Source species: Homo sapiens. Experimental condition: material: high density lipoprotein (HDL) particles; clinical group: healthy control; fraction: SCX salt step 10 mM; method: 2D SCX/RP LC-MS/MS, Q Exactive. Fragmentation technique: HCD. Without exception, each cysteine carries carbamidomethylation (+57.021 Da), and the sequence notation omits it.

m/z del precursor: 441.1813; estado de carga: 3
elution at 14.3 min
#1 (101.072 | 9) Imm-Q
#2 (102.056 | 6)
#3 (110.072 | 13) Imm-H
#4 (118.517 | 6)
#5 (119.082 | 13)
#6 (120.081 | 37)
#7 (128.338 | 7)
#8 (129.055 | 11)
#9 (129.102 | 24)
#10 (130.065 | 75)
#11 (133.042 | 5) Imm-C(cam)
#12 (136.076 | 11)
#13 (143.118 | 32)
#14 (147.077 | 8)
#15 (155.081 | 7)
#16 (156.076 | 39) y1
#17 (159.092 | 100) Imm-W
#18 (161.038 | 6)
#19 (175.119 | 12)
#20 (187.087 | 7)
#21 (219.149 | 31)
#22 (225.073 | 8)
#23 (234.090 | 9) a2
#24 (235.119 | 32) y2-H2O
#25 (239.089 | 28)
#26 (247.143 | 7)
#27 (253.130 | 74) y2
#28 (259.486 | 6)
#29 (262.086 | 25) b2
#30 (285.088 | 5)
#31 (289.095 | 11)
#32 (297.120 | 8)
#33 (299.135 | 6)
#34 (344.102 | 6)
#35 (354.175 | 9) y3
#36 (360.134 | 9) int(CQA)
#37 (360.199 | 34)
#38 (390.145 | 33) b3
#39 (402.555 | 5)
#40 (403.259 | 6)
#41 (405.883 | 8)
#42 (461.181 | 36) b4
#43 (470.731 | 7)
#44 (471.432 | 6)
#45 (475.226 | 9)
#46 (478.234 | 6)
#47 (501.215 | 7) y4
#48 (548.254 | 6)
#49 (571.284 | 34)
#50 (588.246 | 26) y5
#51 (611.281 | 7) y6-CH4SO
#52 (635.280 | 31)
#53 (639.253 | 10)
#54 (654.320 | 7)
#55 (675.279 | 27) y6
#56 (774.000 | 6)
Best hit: TCQAWSSM(+15.99)TPH
Match confidence: 99%
Error: -0.5 ppm | Explained intensity: 45% | Measured neutral mass: 1320.522 Da